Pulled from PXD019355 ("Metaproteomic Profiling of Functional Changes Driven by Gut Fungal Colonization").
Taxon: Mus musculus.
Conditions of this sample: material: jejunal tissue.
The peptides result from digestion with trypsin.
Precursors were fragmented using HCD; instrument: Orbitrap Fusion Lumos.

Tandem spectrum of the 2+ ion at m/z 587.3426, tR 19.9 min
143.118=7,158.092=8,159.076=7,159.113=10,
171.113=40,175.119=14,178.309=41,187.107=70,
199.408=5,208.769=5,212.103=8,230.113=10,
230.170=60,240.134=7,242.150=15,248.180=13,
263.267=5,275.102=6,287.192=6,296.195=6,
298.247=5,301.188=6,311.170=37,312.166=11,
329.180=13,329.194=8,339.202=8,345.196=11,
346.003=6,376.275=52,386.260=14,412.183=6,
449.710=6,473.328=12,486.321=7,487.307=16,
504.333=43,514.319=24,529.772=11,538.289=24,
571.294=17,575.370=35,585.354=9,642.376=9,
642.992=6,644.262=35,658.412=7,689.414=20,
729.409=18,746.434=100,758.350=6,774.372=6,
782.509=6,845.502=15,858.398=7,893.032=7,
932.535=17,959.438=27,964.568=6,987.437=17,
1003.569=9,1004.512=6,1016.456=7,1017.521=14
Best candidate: VAASVGNAQK(tmt)
Confidence: 0.99
Modifications: a TMT 6/10/11-plex tag on K10
Precursor error: -0.8 ppm
Share of listed intensity explained: 57%
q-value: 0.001
From protein: PDZ and LIM domain protein 1 (Pdlim1, O70400)
Position in protein: 245-254
Protein's organism: Mus musculus
Neutral mass: 1172.671 Da
Order not fixed by the main ion series: V1-A2
Fragment annotation: 376.275 -> y1+, 504.333 -> y2+, 575.370 -> y3+, 689.414 -> y4+, 746.434 -> y5+, 845.502 -> y6+, 932.535 -> y7+, 1003.569 -> y8+, 171.113 -> b2+, 242.150 -> b3+, 329.180 -> b4+, 486.321 -> y2-H2O+, 487.307 -> y2-NH3+, 729.409 -> y5-NH3+, 311.170 -> b4-H2O+, 143.118 -> a2+, 301.188 -> a4+, 159.076 -> internal AS, 159.113 -> internal SV-CO, 187.107 -> internal SV, 212.103 -> internal AAS-H2O, 230.113 -> internal AAS, 230.170 -> cleaved tag